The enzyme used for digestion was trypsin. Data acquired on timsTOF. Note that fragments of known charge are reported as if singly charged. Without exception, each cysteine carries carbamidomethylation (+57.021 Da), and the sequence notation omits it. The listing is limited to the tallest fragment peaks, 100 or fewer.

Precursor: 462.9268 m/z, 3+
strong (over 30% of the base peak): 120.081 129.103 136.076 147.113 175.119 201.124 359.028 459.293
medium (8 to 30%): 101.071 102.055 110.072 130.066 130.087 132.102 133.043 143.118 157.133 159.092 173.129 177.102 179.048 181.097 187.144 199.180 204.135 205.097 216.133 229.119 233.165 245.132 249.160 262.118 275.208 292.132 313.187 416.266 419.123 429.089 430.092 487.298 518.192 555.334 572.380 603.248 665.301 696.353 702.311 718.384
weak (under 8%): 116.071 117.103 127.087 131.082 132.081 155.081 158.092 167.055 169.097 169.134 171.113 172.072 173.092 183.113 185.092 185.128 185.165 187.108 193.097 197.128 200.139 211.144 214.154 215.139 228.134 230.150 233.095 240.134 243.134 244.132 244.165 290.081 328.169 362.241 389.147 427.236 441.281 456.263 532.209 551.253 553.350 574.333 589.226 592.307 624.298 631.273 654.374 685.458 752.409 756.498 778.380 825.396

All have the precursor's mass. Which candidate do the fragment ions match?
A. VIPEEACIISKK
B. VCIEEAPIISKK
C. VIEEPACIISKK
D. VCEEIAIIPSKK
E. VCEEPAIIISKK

VCEEIAIIPSKK, listed as D. b and y ions matched to peaks: 3 for A, 7 for B, 3 for C, 12 for D and 5 for E.

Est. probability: 98%
Annotation: 102.055 imm. E; 129.103 y1-H2O; 130.087 y1-NH3; 133.043 imm. C(cam); 147.113 y1; 230.150 y4(2+); 275.208 y2; 362.241 y3; 389.147 b3; 441.281 y4-H2O; 459.293 y4; 518.192 b4; 555.334 y10-H2O(2+); 572.380 y5; 631.273 b5; 685.458 y6; 702.311 b6; 756.498 y7